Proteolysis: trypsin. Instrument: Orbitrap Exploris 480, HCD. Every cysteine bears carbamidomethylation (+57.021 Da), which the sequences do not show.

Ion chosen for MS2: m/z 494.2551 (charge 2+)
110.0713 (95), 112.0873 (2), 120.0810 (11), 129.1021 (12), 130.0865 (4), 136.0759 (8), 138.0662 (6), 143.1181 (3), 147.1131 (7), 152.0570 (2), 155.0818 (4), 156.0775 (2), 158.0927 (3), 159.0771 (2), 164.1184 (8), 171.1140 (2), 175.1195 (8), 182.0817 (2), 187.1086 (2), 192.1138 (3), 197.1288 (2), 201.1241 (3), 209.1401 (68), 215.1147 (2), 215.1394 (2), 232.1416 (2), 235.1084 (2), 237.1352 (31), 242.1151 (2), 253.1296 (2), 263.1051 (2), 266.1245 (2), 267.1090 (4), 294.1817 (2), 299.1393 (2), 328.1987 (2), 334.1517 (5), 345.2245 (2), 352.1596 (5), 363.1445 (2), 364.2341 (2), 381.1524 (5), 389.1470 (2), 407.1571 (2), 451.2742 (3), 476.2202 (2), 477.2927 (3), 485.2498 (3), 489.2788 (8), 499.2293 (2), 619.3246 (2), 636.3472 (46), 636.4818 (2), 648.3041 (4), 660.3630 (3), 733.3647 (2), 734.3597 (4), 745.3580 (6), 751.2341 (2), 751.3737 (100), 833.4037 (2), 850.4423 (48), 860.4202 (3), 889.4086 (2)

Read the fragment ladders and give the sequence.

With a charge of 2+, the precursor at m/z 494.2551 amounts to 986.496 Da as a neutral molecule.

y ladder from the C-terminus, baseline water + proton = 19.018:
y1 175.1195: +156.1017 = R
y2 232.1416: +57.0221 = G
y3 345.2245: +113.0829 = L/I
y5 489.2788: +144.0543 = a gap consistent with G + S
y6 636.3472: +147.0684 = F
y7 751.3737: +115.0265 = D
y8 850.4423: +99.0686 = V
Beyond the last y ion, up to the whole peptide (MH+): 137.06 = H

b fragments, read from the N-terminus, starting with one proton (1.007):
b2 237.1352: +236.1279 = a gap consistent with H + V
b3 352.1596: +115.0244 = D
b4 499.2293: +147.0697 = F

Partial sequence: HVDF(144.0543 Da)LGR. I and L are not distinguished.

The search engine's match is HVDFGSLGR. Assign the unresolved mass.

GS weighs 144.053, for the gap of 144.0543.
Total: 986.493 Da calculated, 986.496 Da from the precursor.

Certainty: 0.99
Ions assigned:
110.0713 H immonium
112.0873 R-NH3 immonium
120.0810 F immonium
143.1181 int LG-CO
158.0927 y1-NH3
171.1140 int LG
175.1195 y1
201.1241 int SL
209.1401 a2
215.1147 y2-NH3
232.1416 y2
235.1084 int DF-CO
237.1352 b2
263.1051 int DF
328.1987 y3-NH3
334.1517 b3-H2O
345.2245 y3
352.1596 b3
407.1571 int DFGS
485.2498 prec-H2O++
489.2788 y5
499.2293 b4
619.3246 y6-NH3
636.3472 y6
733.3647 y7-H2O
751.3737 y7
850.4423 y8